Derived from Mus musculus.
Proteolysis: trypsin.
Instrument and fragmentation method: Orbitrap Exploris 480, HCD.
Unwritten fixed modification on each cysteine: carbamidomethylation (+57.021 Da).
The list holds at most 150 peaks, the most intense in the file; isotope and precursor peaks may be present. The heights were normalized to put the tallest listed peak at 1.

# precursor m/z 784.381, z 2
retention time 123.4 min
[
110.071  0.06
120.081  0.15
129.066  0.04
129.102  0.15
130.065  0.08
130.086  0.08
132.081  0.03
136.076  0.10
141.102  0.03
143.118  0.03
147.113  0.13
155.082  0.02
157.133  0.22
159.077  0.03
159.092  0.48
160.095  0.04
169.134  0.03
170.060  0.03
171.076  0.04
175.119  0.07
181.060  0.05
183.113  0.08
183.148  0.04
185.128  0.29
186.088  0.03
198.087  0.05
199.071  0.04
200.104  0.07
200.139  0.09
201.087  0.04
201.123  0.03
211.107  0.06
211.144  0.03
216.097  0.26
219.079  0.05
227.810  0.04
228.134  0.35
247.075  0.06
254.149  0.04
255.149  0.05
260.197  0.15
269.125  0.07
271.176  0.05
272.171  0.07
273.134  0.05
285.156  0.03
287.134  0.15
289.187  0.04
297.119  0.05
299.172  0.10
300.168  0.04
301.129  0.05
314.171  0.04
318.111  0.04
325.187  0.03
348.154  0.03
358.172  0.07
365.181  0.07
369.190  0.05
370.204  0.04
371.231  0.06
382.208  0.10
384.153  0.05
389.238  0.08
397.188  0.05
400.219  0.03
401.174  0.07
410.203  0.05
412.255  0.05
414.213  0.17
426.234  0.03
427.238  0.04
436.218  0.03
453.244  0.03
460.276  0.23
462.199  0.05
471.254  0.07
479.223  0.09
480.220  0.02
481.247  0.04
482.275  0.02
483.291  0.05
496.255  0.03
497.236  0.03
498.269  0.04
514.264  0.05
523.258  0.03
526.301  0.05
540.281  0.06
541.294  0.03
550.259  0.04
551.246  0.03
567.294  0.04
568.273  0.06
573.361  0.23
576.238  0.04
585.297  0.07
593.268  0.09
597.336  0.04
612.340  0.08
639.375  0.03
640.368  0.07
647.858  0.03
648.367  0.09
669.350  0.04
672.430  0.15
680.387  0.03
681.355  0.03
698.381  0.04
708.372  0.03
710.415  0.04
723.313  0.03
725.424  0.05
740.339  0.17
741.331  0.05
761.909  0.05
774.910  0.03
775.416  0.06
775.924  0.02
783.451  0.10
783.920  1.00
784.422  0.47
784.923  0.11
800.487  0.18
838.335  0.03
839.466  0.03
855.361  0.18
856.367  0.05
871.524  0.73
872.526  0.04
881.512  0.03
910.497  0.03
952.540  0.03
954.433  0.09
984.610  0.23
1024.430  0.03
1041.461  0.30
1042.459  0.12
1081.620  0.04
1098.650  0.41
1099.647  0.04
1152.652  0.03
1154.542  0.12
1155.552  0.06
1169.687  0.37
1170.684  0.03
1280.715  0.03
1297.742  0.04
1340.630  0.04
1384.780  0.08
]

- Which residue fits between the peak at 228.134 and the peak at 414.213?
  Measured gap 186.079 versus residue mass 186.079: a match to tryptophan (W).

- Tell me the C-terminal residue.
  K (lysine).

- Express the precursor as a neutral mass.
  1566.747 Da, calculated as (m/z − 1.00728) × 2.

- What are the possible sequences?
  LNWLSVDFNNW(diox)K
Confidence: 90%

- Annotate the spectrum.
  120.081 F immonium, 129.102 y(1)-H2O, 130.086 y(1)-NH3, 147.113 y(1), 159.092 W immonium, 160.095 W immonium M+1, 200.139 a(2), 211.107 b(2)-NH3, 228.134 b(2), 348.154 y(2)-NH3, 365.181 y(2), 397.188 b(3)-NH3, 414.213 b(3), 462.199 y(3)-NH3, 479.223 y(3), 576.238 y(4)-NH3, 593.268 y(4), 723.313 y(5)-NH3, 740.339 y(5), 838.335 y(6)-NH3, 855.361 y(6), 856.367 y(6) M+1, 954.433 y(7), 1024.430 y(8)-NH3, 1041.461 y(8), 1042.459 y(8) M+1, 1154.542 y(9), 1155.552 y(9) M+1, 1340.630 y(10)

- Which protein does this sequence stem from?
  Prostaglandin E synthase 3 (Ptges3, Q9R0Q7), residues 96 to 107.

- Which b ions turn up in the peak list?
  b2 and b3.

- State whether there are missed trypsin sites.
  No missed cleavages.